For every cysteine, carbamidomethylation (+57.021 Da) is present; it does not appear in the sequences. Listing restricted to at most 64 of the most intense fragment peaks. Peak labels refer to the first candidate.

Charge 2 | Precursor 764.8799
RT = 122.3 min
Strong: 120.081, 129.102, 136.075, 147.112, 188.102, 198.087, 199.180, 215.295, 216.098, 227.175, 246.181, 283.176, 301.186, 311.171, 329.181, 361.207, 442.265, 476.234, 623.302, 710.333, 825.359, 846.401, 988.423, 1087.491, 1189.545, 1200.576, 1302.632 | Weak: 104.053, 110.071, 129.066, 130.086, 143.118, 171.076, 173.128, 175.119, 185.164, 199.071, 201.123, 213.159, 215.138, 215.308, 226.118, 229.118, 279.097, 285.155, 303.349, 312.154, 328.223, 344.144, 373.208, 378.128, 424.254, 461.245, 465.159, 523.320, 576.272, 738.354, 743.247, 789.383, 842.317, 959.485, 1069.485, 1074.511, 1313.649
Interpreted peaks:
  147.112 y1 +K
  246.181 y2 +V
  361.207 y3 +D
  476.234 y4 +N(deam)
  623.302 y5 +F
  710.333 y6 +S
  825.359 y7 +D
  988.423 y8 +Y
  1087.491 y9 +V
  1200.576 y10 +L
  1313.649 y11 +L
  216.098 b2 +NT
  329.181 b3 +L
  442.265 b4 +L
  129.102 y1-H2O
  130.086 y1-NH3
  1069.485 y9-H2O
  198.087 b2-H2O
  199.071 b2-NH3
  311.171 b3-H2O
  312.154 b3-NH3
  424.254 b4-H2O
  523.320 b5-H2O
  188.102 a2
  301.186 a3
  185.164 int LV-CO
  199.180 int LL-CO
  213.159 int LV
  215.138 int TL
  227.175 int LL
  279.097 int YD
  328.223 int TLL
  378.128 int FN(deam)D
  465.159 int DSFN(deam)
  120.081 immonium F
  136.075 immonium Y
Best match: NTLLVYDSFN(deam)DVK (confidence 99%)
PTMs: deamidation on N10
Monoisotopic mass: 1527.7457 Da
Bonds covered: 11 of 12
Residues the ladder does not order: N1-T2

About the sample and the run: Conditions of this sample: organism: microbial mat metagenome (Epsilon- and Gammaproteobacteria); material: filamentous microbial biofilm; setting: shallow-water marine gas vent, about 3 m depth; extract: total protein, Laemmli buffer and urea, in-gel trypsin digest; method: label-free nanoLC-MS/MS, C18, Q Exactive HF, data-dependent acquisition. For digestion, trypsin was used.